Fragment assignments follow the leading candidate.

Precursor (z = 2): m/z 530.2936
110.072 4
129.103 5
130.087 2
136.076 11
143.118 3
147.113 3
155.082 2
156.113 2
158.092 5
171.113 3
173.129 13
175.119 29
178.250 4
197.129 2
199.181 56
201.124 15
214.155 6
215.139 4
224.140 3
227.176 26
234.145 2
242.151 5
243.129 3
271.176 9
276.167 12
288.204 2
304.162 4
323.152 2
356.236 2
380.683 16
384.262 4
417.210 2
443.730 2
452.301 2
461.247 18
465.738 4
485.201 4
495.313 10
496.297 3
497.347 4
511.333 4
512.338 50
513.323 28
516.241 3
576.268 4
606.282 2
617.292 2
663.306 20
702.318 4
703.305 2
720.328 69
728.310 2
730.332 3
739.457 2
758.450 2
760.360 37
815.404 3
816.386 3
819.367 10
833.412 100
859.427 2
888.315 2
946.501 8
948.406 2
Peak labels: {"175.119": "y1 +R", "461.247": "y4 +SQA", "663.306": "y6 +SD", "720.328": "y7 +G", "833.412": "y8 +I", "417.210": "y8(2+)", "946.501": "y9 +I", "227.176": "b2 +II", "158.092": "y1-NH3", "323.152": "y6-H2O(2+)", "702.318": "y7-H2O", "703.305": "y7-NH3", "815.404": "y8-H2O", "816.386": "y8-NH3", "199.181": "a2", "143.118": "int. IG-CO", "171.113": "int. IG"}
Putative IDs:
- IIIGSDSQAR (prob. 99%)
Molecular formula: C44H78N14O16
Calculated mass: 1058.5720 Da
Mass error: +0.6 ppm
Matched intensity: 53%
Further peaks fit a co-eluting peptide: IEAMTPDER, charge 2, m/z 531.25; its peaks: y2 304.162, y4 516.241, y5 617.292, y7 819.367, y8 948.406

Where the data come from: Sample organism: Moorella thermoacetica ATCC 39073. Conditions of this sample: strain: ATCC 39073. Digestion of the proteins employed trypsin. Instrument = Orbitrap Fusion Lumos; fragmentation = HCD.